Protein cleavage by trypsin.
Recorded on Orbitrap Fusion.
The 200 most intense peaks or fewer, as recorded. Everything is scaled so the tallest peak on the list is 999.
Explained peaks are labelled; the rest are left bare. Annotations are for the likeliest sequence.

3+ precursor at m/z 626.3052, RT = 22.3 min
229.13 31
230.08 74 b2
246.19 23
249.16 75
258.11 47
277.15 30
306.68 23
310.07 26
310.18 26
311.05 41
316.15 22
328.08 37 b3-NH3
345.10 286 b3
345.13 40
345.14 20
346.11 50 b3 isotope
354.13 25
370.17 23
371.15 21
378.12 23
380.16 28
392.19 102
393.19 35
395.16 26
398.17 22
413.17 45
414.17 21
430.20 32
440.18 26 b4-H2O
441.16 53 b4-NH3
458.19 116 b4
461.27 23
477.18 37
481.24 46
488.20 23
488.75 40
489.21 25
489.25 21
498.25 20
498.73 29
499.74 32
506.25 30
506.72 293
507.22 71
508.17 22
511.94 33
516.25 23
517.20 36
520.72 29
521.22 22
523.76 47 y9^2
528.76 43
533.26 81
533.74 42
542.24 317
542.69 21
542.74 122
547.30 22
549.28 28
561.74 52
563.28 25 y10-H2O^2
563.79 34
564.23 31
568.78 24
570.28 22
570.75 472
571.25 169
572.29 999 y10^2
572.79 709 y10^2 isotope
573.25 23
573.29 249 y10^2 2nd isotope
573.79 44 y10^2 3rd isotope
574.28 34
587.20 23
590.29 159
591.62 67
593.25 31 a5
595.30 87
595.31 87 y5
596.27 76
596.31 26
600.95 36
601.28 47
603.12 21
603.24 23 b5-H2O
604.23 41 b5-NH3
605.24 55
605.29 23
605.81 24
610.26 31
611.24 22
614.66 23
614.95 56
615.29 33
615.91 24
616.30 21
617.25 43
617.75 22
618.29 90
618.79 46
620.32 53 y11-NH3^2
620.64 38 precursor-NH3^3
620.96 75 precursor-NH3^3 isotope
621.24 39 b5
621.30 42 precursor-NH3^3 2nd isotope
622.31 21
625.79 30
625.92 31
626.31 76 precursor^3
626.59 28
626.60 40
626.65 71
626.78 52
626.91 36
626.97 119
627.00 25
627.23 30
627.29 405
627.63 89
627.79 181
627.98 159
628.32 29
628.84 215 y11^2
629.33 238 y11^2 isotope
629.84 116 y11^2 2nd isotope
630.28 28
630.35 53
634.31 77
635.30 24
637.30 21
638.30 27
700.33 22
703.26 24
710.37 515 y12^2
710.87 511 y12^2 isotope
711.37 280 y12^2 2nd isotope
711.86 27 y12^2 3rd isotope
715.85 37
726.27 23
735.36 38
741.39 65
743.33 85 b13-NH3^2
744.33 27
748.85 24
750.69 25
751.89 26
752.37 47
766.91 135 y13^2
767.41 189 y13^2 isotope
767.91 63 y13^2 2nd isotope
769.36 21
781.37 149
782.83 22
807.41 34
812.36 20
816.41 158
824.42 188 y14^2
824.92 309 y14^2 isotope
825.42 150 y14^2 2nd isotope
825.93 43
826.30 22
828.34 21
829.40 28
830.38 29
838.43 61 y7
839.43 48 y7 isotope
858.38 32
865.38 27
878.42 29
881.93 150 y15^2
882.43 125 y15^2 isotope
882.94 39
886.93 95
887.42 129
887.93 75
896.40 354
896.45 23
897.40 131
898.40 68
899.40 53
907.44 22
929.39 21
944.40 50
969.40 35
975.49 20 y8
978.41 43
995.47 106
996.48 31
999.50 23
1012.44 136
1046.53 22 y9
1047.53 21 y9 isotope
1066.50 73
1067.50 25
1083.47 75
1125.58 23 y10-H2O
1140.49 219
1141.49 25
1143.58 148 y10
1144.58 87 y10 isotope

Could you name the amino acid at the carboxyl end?
Lysine, K.

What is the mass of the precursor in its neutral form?
1875.894 Da; that is (m/z − 1.00728) times 3.

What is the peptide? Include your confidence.
NDDIYIPAHKDGYEVK [very high]